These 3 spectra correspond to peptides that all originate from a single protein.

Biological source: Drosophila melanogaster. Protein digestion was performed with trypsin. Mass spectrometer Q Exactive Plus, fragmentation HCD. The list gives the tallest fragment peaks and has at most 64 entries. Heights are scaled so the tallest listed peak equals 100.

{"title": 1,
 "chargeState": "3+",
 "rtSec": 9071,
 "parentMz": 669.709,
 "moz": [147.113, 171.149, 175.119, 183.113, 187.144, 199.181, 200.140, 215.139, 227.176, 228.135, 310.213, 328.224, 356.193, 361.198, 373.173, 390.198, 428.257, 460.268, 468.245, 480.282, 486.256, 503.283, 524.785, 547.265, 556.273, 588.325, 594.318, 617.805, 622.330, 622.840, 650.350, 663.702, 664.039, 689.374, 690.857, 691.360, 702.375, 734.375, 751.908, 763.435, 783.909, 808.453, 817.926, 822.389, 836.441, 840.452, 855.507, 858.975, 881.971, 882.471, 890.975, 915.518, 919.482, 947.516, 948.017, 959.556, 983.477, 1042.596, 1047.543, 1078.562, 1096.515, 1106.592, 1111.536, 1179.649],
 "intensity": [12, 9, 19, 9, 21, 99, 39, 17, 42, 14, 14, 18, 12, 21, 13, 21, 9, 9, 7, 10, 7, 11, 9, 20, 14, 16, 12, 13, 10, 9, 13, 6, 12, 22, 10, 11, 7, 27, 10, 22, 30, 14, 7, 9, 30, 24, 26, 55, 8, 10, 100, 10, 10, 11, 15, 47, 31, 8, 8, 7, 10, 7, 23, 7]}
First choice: LLTLVSHHM[Oxidation]PVLFLNEK (prob. 99%)
What each peak is:
  147.113 y1
  187.144 internal LT-CO
  199.181 a2
  200.140 internal LN-CO
  215.139 internal LT
  227.176 b2
  228.135 internal LN
  310.213 b3-H2O
  328.224 b3
  373.173 y3-NH3
  390.198 y3
  480.282 y8^2
  486.256 y4-NH3
  503.283 y4
  524.785 b9^2
  594.318 y15^3
  622.330 y10^2
  622.840 b11^2
  650.350 y5
  663.702 precursor-H2O^3
  664.039 precursor-NH3^3
  690.857 y11^2
  691.360 y11^2 13C
  702.375 y12-CH4SO^2
  734.375 y12^2
  751.908 y13-CH4SO^2
  763.435 y6
  783.909 y13^2
  808.453 y14-CH4SO^2
  840.452 y14^2
  858.975 y15-CH4SO^2
  881.971 y15-H2O^2
  882.471 y15-H2O^2 13C
  890.975 y15^2
  915.518 y16-CH4SO^2
  947.516 y16^2
  948.017 y16^2 13C
  959.556 y8
  1042.596 y9-CH4SO
  1106.592 y9
  1179.649 y10-CH4SO

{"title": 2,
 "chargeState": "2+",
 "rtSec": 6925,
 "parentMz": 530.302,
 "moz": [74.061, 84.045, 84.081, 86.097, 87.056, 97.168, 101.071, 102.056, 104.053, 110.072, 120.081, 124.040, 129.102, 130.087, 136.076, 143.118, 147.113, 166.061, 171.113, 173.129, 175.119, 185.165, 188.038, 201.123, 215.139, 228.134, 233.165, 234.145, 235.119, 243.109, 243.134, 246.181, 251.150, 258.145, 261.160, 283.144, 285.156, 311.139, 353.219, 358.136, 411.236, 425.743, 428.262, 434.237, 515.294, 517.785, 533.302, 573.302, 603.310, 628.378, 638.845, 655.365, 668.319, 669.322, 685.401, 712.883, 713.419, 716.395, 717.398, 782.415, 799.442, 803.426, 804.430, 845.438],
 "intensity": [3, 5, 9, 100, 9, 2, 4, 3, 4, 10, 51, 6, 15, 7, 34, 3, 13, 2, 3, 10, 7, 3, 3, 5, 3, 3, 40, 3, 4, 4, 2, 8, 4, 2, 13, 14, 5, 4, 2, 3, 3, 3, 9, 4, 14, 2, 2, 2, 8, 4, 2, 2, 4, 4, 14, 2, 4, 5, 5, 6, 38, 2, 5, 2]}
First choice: FLNGLSPGVR (prob. 99%)
What each peak is:
  86.097 imm(L/I)
  87.056 imm(N)
  120.081 imm(F)
  143.118 internal GL-CO
  171.113 internal GL
  173.129 internal LS-CO
  175.119 y1
  201.123 internal LS
  228.134 internal LN
  233.165 a2
  258.145 internal GLS
  261.160 b2
  285.156 internal LNG
  411.236 y4-NH3
  428.262 y4
  515.294 y5
  628.378 y6
  685.401 y7
  782.415 y8-NH3
  799.442 y8

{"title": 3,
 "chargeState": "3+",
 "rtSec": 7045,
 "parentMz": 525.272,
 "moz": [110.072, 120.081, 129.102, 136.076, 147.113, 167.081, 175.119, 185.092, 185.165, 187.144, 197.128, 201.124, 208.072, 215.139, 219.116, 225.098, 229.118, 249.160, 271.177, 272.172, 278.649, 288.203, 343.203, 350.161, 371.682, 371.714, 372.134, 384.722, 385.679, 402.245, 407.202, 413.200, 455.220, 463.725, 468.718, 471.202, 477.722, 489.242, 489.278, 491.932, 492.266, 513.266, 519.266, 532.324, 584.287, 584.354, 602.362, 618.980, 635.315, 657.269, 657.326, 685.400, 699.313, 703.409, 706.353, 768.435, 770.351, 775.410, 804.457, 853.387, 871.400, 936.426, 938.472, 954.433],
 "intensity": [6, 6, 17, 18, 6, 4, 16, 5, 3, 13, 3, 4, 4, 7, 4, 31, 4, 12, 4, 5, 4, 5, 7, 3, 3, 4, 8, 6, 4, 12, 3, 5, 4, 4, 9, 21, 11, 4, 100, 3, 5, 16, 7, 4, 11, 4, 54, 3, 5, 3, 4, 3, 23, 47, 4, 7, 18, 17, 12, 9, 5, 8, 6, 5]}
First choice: SHM[Oxidation]VLDATTLSNLR (prob. 99%)
What each peak is:
  110.072 imm(H)
  175.119 y1
  187.144 internal TL-CO
  197.128 internal TL-H2O
  201.124 internal LS
  215.139 internal TL
  225.098 b2
  229.118 internal LD
  271.177 y2-NH3
  288.203 y2
  343.203 y6-H2O^2
  350.161 b6^2
  372.134 b3
  385.679 b7^2
  402.245 y3
  407.202 b4-CH4SO
  471.202 b4
  477.722 b9-H2O^2
  489.278 y4
  519.266 precursor-H2O^3
  584.287 b5
  584.354 y5-H2O
  602.362 y5
  635.315 b6-CH4SO
  685.400 y6-H2O
  699.313 b6
  703.409 y6
  706.353 b7-CH4SO
  770.351 b7
  804.457 y7
  853.387 b8-H2O
  871.400 b8
  954.433 b9-H2O

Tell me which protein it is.
Probable DNA mismatch repair protein Msh6 (Msh6, Q9VUM0).

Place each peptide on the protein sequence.
FLNGLSPGVR (257-266), LLTLVSHHMPVLFLNEK (433-449), SHMVLDATTLSNLR (577-590).

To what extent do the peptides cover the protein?
Of the 1190 residues in the protein, the peptides cover 41, or 3%.